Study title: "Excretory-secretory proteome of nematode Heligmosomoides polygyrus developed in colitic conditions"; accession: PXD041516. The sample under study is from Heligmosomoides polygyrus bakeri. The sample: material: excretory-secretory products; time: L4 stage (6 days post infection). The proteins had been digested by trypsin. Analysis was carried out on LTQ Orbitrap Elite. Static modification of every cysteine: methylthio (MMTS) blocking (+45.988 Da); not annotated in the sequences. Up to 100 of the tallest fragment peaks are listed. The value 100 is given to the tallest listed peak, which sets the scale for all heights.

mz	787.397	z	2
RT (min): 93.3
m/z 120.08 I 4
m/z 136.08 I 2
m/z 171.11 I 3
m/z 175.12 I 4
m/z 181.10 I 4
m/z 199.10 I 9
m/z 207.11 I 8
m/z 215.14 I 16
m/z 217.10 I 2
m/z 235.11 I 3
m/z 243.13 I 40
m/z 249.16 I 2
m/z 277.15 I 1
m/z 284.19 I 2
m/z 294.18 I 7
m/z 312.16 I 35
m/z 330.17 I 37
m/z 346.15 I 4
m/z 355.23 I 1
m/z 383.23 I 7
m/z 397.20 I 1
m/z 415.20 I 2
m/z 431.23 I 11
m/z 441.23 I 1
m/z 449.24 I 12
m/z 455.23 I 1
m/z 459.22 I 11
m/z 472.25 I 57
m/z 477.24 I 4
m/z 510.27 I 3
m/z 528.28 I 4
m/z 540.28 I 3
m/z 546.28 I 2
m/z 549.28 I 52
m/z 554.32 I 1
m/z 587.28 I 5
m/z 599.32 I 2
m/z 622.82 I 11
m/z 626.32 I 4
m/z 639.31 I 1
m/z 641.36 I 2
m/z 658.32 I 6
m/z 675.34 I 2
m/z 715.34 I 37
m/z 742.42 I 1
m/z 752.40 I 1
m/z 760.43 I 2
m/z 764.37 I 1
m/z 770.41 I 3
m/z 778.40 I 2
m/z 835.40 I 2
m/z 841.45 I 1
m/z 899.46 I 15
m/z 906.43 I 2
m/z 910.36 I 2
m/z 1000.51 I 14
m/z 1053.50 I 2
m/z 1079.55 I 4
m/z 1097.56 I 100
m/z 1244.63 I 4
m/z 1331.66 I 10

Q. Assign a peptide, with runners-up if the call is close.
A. LESFPTIAGADPAER (almost certain)

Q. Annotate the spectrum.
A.
175.12 → y1 +R
472.25 → y4 +PAE
587.28 → y5 +D
658.32 → y6 +A
715.34 → y7 +G
899.46 → y9 +IA
1000.51 → y10 +T
1097.56 → y11 +P
549.28 → y11 2+
1244.63 → y12 +F
622.82 → y12 2+
1331.66 → y13 +S
243.13 → b2 +LE
330.17 → b3 +S
477.24 → b4 +F
675.34 → b6 +PT
455.23 → y4-NH3
441.23 → y9-H2O 2+
1079.55 → y11-H2O
540.28 → y11-H2O 2+
459.22 → b4-H2O
770.41 → b7-H2O
841.45 → b8-H2O
215.14 → a2
449.24 → a4
207.11 → internal-SF-CO
217.10 → internal-SF-H2O
235.11 → internal-SF
383.23 → internal-PTIA
120.08 → F immonium

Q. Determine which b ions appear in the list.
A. b2, b3, b4 and b6.